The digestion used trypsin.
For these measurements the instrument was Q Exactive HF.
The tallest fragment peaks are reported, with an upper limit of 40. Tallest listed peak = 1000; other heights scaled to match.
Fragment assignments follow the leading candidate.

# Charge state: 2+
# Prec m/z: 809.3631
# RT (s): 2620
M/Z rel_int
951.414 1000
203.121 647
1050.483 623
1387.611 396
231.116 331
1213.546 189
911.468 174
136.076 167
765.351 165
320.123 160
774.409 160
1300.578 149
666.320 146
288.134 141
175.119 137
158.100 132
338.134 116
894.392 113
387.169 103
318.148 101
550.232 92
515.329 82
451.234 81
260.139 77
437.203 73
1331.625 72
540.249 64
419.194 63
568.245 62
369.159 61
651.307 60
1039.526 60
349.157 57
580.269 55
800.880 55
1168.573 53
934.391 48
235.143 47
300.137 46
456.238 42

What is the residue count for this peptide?
Number of residues: 14.

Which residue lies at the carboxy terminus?
Arginine (R).

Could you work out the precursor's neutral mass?
Applying (m/z − 1.00728) × 2 yields 1616.712 Da.

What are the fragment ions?
  136.08 imm Y
  175.12 y1
  203.12 a2
  231.12 b2
  300.14 b3-H2O
  318.15 b3
  320.12 internal SSY-H2O
  338.13 internal SSY
  387.17 b4-H2O
  437.20 internal VSSY
  540.25 a5
  550.23 b5-H2O
  568.25 b5
  580.27 y4
  651.31 y5
  765.35 y6
  894.39 y7
  934.39 y8-NH3
  951.41 y8
  1050.48 y9
  1213.55 y10
  1300.58 y11
  1387.61 y12

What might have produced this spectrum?
MVSSYVGENAEFER
Confidence in the match: 0.99
Not ruled out: none found
Further peaks fit a co-eluting peptide: TWYEQHGSDLNLR [z=2] - b2 288.13, y4 515.33, y7 774.41, y8 911.47, y9 1039.53, y10 1168.57, y11 1331.63